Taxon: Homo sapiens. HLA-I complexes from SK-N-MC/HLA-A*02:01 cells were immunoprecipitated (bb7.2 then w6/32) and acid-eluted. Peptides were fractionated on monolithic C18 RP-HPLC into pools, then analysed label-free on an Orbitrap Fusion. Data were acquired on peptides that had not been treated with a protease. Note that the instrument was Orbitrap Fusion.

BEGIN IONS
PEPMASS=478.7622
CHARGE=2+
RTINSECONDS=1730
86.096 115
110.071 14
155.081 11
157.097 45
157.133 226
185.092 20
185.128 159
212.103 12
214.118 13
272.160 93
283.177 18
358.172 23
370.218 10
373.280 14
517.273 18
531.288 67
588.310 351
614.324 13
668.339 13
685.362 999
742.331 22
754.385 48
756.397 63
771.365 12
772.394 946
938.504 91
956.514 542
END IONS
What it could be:
* AISPGGVREA (strong, 90%)
PTMs: none
Chemical formula: C40H69N13O14
Calculated mass: 955.5087 Da
Error: +1.2 ppm
Share of listed intensity explained: 93%
Bond coverage: 4 of 9
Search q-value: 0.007
Source protein: DGAT1/2-independent enzyme synthesizing storage lipids (TMEM68, Q96MH6)
Protein positions: 194-203
Precursor neutral mass: 955.510 Da
Fragment ions:
imm. L/I 86.096
PG internal 155.081
GV internal 157.097
a2 157.133
SP internal 185.092
b2 185.128
PGG internal 212.103
GGV internal 214.118
b3 272.160
y3-NH3 358.172
GGVR internal 370.218
y5 531.288
y6 588.310
y7-NH3 668.339
y7 685.362
y8-H2O 754.385
y8 772.394
precursor 956.514